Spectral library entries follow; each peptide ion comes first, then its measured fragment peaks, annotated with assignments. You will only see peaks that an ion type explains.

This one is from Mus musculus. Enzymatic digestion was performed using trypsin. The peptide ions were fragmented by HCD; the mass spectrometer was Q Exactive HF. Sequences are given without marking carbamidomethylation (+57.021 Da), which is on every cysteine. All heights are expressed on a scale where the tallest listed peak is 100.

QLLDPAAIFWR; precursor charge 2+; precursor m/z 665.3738
BEGIN PEAKS
(141.102,3) "PA-CO internal"
(159.092,2) "imm(W)"
(169.097,2) "PA internal"
(175.119,7) "y1"
(201.123,4) "LD-CO internal"
(214.155,23) "a2"
(224.140,12) "b2-H2O"
(225.123,4) "b2-NH3"
(229.119,5) "LD internal"
(240.134,4) "PAA internal"
(242.150,11) "b2"
(284.124,1) "DPA internal"
(337.223,6) "b3-H2O"
(338.208,6) "b3-NH3"
(344.171,1) "y2-NH3"
(353.219,1) "PAAI internal"
(355.236,6) "b3"
(361.198,4) "y2"
(430.742,9) "y7++"
(452.252,23) "b4-H2O"
(453.233,3) "b4-NH3"
(500.288,1) "PAAIF internal"
(508.266,10) "y3"
(550.286,2) "b5-NH3"
(621.358,6) "y4"
(656.365,8) "precursor-H2O++"
(692.390,11) "y5"
(709.387,2) "b7"
(763.426,5) "y6"
(843.456,2) "y7-NH3"
(860.479,100) "y7"
(975.506,18) "y8"
(1088.591,20) "y9"
(1201.682,2) "y10"
END PEAKS
P(correct): 99%

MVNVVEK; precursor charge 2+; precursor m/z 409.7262
BEGIN PEAKS
(147.113,24) "y1"
(203.121,100) "a2"
(231.117,13) "b2"
(258.144,19) "y2-H2O"
(276.156,24) "y2"
(313.187,27) "VNV internal"
(345.156,5) "b3"
(375.223,28) "y3"
(412.256,4) "VNVV internal"
(442.231,5) "NVVE internal"
(474.293,11) "y4"
(571.308,10) "y5-NH3"
(588.336,51) "y5"
(687.405,36) "y6"
END PEAKS
P(correct): 99%

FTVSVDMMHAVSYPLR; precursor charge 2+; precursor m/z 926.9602
BEGIN PEAKS
(169.097,6) "VS-H2O internal"
(173.129,10) "TV-CO internal"
(175.119,26) "y1"
(187.108,8) "VS internal"
(201.124,6) "TV internal"
(209.104,16) "HA internal"
(221.129,23) "a2"
(231.113,39) "b2-H2O"
(249.124,34) "b2"
(270.145,5) "TVS-H2O internal"
(288.155,8) "TVS internal"
(302.135,10) "SVD internal"
(330.182,33) "b3-H2O"
(348.193,7) "b3"
(368.229,13) "y3-NH3"
(385.257,37) "y3"
(417.214,28) "b4-H2O"
(435.224,14) "b4"
(471.762,14) "y8++"
(516.284,7) "b5-H2O"
(548.323,19) "y4"
(635.352,48) "y5"
(644.301,12) "b12-H2O++"
(649.319,11) "b6"
(660.316,12) "y11++"
(709.848,7) "y12++"
(734.420,43) "y6"
(753.367,20) "y13++"
(753.870,24) "y13++ isotope"
(762.350,7) "b7-H2O"
(802.902,21) "y14++"
(803.402,26) "y14++ isotope"
(805.458,66) "y7"
(853.425,8) "y15++"
(853.928,10) "y15++ isotope"
(917.960,10) "precursor-H2O++"
(942.517,100) "y8"
(1020.470,9) "a9"
(1048.455,10) "b9"
(1073.558,52) "y9"
(1119.495,16) "b10"
(1204.598,38) "y10"
(1218.569,9) "b11"
(1219.572,9) "b11 isotope"
(1319.626,80) "y11"
(1418.693,17) "y12"
(1419.694,22) "y12 isotope"
(1505.728,40) "y13"
(1604.792,11) "y14"
END PEAKS
P(correct): 99%

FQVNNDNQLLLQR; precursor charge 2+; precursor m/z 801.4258
BEGIN PEAKS
(175.119,19) "y1"
(214.119,5) "VN internal"
(259.108,22) "b2-NH3"
(276.134,100) "b2"
(303.178,30) "y2"
(375.203,13) "b3"
(416.262,48) "y3"
(529.346,31) "y4"
(642.431,19) "y5"
(770.490,12) "y6"
(884.534,29) "y7"
(999.557,18) "y8"
(1113.606,27) "y9"
(1210.618,9) "y10-NH3"
(1227.651,58) "y10"
(1309.687,9) "y11-NH3"
(1326.717,49) "y11"
END PEAKS
P(correct): 99%

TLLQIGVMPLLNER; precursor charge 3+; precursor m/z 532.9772
BEGIN PEAKS
(175.119,8) "y1"
(183.149,13) "PL-CO internal"
(187.145,18) "a2"
(199.181,2) "LL-CO internal"
(211.144,8) "PL internal"
(215.139,10) "b2"
(227.176,2) "LL internal"
(242.150,12) "LQ internal"
(270.182,2) "IGV internal"
(304.161,2) "y2"
(310.213,2) "b3-H2O"
(328.224,3) "b3"
(355.236,4) "LLQ internal"
(371.216,19) "y6++"
(398.241,2) "QIGV internal"
(401.178,4) "y3-NH3"
(418.205,12) "y3"
(436.737,2) "y7++"
(438.271,2) "b4-H2O"
(456.284,6) "b4"
(531.289,36) "y4"
(608.378,5) "b6-H2O"
(626.389,7) "b6"
(644.374,25) "y5"
(707.444,4) "b7-H2O"
(724.399,5) "y6-NH3"
(725.456,7) "b7"
(741.427,100) "y6"
(856.497,2) "b8"
(872.466,9) "y7"
(1028.561,6) "y9"
(1141.640,4) "y10"
END PEAKS
P(correct): 99%